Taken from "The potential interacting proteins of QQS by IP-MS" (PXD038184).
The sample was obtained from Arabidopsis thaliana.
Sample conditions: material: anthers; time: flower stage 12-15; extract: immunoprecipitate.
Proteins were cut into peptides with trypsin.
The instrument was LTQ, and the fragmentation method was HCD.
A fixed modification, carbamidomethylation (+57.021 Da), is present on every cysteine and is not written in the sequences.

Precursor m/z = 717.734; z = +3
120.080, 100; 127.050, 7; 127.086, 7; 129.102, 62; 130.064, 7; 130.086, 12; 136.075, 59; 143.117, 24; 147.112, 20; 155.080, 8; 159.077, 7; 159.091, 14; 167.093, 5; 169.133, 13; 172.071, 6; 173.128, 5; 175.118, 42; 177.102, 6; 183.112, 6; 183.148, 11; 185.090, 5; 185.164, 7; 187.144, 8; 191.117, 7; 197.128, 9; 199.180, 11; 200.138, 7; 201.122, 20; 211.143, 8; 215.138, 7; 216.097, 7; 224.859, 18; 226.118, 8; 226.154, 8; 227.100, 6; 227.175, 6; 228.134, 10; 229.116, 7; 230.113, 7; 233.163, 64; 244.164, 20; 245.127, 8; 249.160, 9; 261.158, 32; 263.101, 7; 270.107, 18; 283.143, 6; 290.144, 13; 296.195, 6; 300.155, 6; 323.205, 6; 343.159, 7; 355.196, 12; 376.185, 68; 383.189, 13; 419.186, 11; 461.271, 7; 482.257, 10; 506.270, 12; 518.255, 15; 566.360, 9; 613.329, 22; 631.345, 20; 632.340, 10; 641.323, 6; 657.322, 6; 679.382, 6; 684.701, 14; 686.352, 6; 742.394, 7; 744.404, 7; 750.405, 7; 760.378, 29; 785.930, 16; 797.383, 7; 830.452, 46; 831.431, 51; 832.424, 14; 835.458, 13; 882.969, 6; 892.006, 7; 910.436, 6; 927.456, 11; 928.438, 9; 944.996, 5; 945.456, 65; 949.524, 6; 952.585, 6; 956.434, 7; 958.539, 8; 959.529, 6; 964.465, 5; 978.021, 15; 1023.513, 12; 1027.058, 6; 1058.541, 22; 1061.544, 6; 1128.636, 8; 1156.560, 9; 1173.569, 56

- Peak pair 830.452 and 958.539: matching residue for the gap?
  gap=128.087; residue=lysine (K); residue mass=128.095

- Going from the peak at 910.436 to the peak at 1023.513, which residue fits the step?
  Observed difference: 113.077. Matching residue: leucine or isoleucine (L/I). Residue mass: 113.084.

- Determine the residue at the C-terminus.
  Arginine, i.e. R.

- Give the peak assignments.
  y1 (175.118) | y4 (506.270) | y7 (830.452) | y8 (958.539) | y10 (1128.636) | y13++ (750.405) | y14++ (785.930) | y15++ (835.458) | y16++ (892.006) | y17++ (949.524) | y18++ (978.021) | y19+++ (684.701) | b2 (197.128) | b5 (482.257) | b9 (910.436) | b10 (1023.513) | y4-NH3++ (245.127) | a2 (169.133) | a3 (226.154) | Imm-Y (136.075)

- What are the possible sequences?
  1. VPGDIVAEELGIKPNIPAYR [99%]